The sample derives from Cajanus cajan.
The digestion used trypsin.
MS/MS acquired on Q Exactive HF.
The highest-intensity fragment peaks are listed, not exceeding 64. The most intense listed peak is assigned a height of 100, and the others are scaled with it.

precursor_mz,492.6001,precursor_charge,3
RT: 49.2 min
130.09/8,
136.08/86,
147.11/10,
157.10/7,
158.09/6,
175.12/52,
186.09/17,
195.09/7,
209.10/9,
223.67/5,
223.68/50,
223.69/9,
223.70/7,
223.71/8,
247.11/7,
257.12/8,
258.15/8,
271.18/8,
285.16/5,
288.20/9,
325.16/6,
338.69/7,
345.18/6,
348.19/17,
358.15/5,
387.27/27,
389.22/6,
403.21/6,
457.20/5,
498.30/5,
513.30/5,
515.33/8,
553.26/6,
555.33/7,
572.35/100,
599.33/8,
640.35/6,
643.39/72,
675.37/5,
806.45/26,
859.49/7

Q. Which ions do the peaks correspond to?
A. 175.12 is y1, 288.20 is y2, 387.27 is y3, 515.33 is y4, 572.35 is y5, 643.39 is y6, 806.45 is y7, 157.10 is b3++, 158.09 is y1-NH3, 271.18 is y2-NH3, 498.30 is y4-NH3, 555.33 is y5-NH3, 186.09 is int. GQ, 257.12 is int. AGQ, 258.15 is int. KE, 285.16 is int. GQV, 345.18 is int. SKE, 136.08 is immonium Y

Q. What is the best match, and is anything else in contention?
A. PSKEVEYAGQVLR [confident]

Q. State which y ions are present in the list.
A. y1, y2, y3, y4, y5, y6 and y7.

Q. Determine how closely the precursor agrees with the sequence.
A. A theoretical m/z of 492.5999 puts the error at +0.3 ppm.

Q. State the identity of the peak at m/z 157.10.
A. The peak at m/z 157.10 is assigned to b3++, which represents the first 3 residues (PSK), charge 2+.

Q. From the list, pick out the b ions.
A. b3.